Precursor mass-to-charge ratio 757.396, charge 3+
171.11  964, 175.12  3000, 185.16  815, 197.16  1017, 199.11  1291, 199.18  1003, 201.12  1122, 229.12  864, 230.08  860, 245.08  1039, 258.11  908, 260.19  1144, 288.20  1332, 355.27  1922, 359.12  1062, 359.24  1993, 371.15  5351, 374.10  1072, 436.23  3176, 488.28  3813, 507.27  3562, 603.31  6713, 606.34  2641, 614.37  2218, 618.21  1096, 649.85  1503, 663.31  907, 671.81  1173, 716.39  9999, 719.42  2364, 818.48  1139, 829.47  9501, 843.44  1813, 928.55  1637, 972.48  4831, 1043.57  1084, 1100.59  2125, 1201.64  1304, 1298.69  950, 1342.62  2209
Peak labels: 175.12 (y1 +R), 288.20 (y2 +L), 359.24 (y3 +A), 488.28 (y4 +E), 603.31 (y5 +D), 716.39 (y6 +L), 829.47 (y7 +L), 928.55 (y8 +V), 1043.57 (y9 +D), 1100.59 (y10 +G), 1201.64 (y11 +T), 1298.69 (y12 +P), 649.85 (y12++), 355.27 (b3 +KII), 614.37 (b5 +C[Carbamidomethyl]V), 843.44 (b7 +ND), 972.48 (b8 +E), 1342.62 (b12), 671.81 (b12++), 171.11 (internal PT-CO), 199.11 (internal PT), 201.12 (internal LD-CO), 229.12 (internal LD), 230.08 (internal ND), 245.08 (internal DE), 359.12 (internal NDE), 371.15 (internal PTGD)
Rank 1: KIIC[Carbamidomethyl]VNDEPTGDVLLDEALR
Assignment confidence: 99%
Other possibilities: none
Modified residues: carbamidomethylation on C4
Chemical formula: C97H164N26O34S
Theoretical neutral mass: 2269.1624 Da
Share of listed intensity explained: 77%
Bonds covered: 15 of 19
From protein: Golgi phosphoprotein 3 (TRIADDRAFT_23040, B3RSG5)
Location: 108-127
Neutral mass: 2269.166 Da

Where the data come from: Species sampled: Trichoplax sp. H2. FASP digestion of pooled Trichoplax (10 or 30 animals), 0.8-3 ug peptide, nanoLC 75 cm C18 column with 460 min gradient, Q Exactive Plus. The sample: material: whole animals. The protease used was trypsin. Tandem mass spectra were obtained by HCD.